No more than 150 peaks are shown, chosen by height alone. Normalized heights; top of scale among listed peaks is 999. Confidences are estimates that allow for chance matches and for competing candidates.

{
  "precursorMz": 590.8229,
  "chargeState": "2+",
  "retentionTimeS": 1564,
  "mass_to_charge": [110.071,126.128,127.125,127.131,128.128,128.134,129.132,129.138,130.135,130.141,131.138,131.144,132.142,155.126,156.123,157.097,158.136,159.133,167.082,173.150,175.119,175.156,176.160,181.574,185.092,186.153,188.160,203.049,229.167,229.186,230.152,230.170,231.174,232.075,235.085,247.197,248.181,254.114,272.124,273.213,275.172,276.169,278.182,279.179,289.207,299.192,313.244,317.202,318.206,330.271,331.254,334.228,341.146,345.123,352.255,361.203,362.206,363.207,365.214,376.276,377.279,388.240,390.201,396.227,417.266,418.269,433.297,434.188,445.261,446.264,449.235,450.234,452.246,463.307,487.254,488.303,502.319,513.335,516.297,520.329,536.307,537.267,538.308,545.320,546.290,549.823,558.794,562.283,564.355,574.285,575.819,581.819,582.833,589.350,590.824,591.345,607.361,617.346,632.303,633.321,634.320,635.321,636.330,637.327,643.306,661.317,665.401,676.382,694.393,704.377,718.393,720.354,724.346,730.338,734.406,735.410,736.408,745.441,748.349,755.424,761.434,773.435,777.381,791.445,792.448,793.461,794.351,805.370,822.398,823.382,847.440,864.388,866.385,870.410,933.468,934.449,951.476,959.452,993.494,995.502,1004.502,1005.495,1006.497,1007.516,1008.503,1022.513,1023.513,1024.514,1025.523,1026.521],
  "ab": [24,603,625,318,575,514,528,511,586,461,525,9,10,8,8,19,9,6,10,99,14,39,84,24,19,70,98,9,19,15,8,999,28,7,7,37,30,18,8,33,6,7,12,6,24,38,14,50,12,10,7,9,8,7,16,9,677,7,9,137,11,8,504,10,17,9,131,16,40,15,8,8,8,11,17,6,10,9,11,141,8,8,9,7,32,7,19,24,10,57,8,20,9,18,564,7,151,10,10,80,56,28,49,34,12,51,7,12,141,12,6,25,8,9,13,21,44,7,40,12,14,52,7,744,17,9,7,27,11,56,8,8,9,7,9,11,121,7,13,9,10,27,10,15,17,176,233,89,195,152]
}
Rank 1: (+229.16)-C(+57.02)PSSSGK(+229.16) (99%)
Error: -0.9 ppm
Explained intensity: 79%
Bond coverage: 6 of 6
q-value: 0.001
Protein's organism: Mus musculus
Measured neutral mass: 1179.631 Da
Order not fixed by the main ion series: none
Fragment ions:
  376.28 y1 +K(+229.16)
  433.30 y2 +G
  520.33 y3 +S
  607.36 y4 +S
  694.39 y5 +S
  791.45 y6 +P
  396.23 y6++
  390.20 b1 +(+229.16)-C(+57.02)
  487.25 b2 +P
  574.29 b3 +S
  661.32 b4 +S
  748.35 b5 +S
  805.37 b6 +G
  502.32 y3-H2O
  589.35 y4-H2O
  676.38 y5-H2O
  773.44 y6-H2O
  643.31 b4-H2O
  730.34 b5-H2O
  362.21 a1
  546.29 a3
  633.32 a4
  720.35 a5
  777.38 a6
  581.82 parent-H2O++
  590.82 parent++
  157.10 internal PS-CO
  167.08 internal PS-H2O
  185.09 internal PS
  254.11 internal PSS-H2O
  272.12 internal PSS
  230.17 whole tag
  126.13 reporter
  127.13 reporter
  127.13 reporter
  128.13 reporter
  128.13 reporter
  129.13 reporter
  129.14 reporter
  130.14 reporter
  130.14 reporter
  131.14 reporter
  131.14 reporter
  132.14 reporter isotope
  231.17 whole tag isotope
  363.21 a1 isotope
  377.28 y1 isotope
  634.32 a4 isotope
  635.32 a4 2nd isotope
  792.45 y6 isotope

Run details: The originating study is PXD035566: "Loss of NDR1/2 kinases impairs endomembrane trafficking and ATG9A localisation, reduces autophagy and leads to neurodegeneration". Sample origin: Mus musculus. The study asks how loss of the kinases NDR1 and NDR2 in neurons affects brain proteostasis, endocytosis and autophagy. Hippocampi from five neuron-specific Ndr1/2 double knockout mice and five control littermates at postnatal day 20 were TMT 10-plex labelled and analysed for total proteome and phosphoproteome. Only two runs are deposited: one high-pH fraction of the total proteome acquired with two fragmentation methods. Sample details: strain: C57BL/6J background; material: hippocampus; time: postnatal day 20; extract: total proteome (phospho-enrichment flow-through), high-pH reversed-phase fraction; tmt mix: 5 control and 5 Ndr1/2 double knockout hippocampi; fraction: high-pH fraction 4. Proteins were digested with trypsin. Recorded with HCD fragmentation (instrument: Orbitrap Eclipse).